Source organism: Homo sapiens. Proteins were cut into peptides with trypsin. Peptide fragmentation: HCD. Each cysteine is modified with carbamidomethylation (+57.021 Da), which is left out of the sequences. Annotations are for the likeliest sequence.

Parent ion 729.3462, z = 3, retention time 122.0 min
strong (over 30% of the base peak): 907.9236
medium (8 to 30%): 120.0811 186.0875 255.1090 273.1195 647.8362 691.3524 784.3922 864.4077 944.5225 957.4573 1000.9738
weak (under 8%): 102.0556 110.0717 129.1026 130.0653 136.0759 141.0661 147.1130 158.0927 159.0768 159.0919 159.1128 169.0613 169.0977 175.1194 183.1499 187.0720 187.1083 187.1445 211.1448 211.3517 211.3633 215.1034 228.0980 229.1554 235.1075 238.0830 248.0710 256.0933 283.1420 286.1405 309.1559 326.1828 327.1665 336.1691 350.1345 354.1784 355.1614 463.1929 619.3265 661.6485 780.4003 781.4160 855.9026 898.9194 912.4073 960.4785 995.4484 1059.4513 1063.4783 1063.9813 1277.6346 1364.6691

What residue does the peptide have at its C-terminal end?
Arginine, written R.

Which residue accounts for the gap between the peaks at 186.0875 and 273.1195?
A residue mass of 87.0320, that of serine (S), matches the observed gap of 87.0320.

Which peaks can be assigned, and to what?
y1 +R: 175.1194
y8: 780.4003
y12 2+: 619.3265
y13 2+ +G: 647.8362
y14 2+ +S: 691.3524
y15 2+ +W: 784.3922
y16 2+ +C: 864.4077
y17 2+ +S: 907.9236
y18 2+ +V: 957.4573
y19 2+ +S: 1000.9738
b2 +AN: 186.0875
b3 +S: 273.1195
y13-NH3: 1277.6346
y14-NH3: 1364.6691
y16-NH3 2+: 855.9026
y17-H2O 2+: 898.9194
b2-NH3: 169.0613
b3-H2O: 255.1090
b3-NH3: 256.0933
b4-H2O: 354.1784
b4-NH3: 355.1614
a2: 158.0927
SV-CO internal: 159.1128
SV-H2O internal: 169.0977
SV internal: 187.1083
SF internal: 235.1075
SC internal: 248.0710
immonium F: 120.0811
immonium W: 159.0919

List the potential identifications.
1. ANSVSCWSGPGFRGLGSFGSR (99%)